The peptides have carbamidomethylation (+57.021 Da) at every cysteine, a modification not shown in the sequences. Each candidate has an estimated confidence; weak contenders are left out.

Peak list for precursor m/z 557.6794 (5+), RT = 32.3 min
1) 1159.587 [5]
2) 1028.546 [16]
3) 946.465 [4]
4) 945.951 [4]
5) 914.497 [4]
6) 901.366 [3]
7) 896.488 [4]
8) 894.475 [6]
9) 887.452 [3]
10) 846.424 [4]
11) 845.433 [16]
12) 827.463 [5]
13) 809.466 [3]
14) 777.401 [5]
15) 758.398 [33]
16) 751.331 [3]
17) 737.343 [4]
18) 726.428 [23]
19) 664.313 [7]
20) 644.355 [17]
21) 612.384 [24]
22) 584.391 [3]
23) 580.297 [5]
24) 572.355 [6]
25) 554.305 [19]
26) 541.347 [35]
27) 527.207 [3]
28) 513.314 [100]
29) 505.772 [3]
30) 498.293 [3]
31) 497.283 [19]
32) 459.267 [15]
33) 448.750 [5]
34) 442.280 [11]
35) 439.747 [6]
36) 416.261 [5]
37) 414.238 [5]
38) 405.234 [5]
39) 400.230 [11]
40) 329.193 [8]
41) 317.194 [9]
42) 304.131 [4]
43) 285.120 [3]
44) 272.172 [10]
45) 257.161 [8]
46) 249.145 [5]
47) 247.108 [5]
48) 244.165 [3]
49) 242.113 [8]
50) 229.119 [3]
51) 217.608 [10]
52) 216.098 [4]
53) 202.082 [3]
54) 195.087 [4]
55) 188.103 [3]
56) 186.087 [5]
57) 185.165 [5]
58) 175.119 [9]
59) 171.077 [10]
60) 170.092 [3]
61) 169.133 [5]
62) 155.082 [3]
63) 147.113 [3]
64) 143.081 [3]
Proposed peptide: GHNGLQGLP[Oxidation]GLAGHHGDQGAP[Oxidation]GAVGPAGPR (0.35)
Observed mass: 2783.361 Da
Annotated peaks: y1 (175.119), b2 (195.087), y5^2 (249.145), y2 (272.172), y3 (329.193), y4 (400.230), y5 (497.283), y6 (554.305), b7 (664.313), b8 (777.401), y10 (894.475), b20^2 (945.951)

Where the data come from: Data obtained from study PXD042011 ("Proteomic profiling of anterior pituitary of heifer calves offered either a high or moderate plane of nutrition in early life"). The sample comes from Bos taurus. For digestion, trypsin was used. Note that the data were acquired on Q Exactive HF with HCD fragmentation.